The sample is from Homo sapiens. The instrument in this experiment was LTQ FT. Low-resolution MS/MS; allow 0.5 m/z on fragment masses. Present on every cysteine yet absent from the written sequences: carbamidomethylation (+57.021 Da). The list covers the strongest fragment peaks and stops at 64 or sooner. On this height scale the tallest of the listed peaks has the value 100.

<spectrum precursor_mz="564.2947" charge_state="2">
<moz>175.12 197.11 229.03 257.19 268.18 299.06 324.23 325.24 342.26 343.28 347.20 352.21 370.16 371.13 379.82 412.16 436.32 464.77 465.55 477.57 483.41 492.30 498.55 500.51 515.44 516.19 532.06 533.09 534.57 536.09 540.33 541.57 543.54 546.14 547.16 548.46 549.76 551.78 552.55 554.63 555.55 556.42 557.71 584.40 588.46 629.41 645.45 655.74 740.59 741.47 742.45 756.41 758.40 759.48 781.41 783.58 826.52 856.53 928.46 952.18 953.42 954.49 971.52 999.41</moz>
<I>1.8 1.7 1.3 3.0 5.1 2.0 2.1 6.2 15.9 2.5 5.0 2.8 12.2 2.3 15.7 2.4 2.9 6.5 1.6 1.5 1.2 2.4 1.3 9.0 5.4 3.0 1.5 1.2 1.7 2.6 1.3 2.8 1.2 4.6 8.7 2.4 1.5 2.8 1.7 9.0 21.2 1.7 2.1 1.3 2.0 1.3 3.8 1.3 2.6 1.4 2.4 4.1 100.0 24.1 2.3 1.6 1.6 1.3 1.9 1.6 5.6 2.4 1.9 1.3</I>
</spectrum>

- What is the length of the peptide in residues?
  12 residues.

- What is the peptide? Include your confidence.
  GAAGLP[Oxidation]GP[Oxidation]KGDR (very strong)

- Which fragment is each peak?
  y3: 347.20
y6: 645.45
y7: 758.40
y7^2: 379.82
y8^2: 436.32
y9^2: 464.77
y10^2: 500.51
y11^2: 536.09
b4: 257.19
b5: 370.16
b9: 781.41
b11: 953.42
b5-H2O: 352.21
a5: 342.26
p-H2O^2: 555.55
b5 iso1: 371.13
y7 iso1: 759.48
b11 iso1: 954.49

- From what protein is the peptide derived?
  Collagen alpha-1(I) chain (COL1A1, P02452), residues 734 to 745.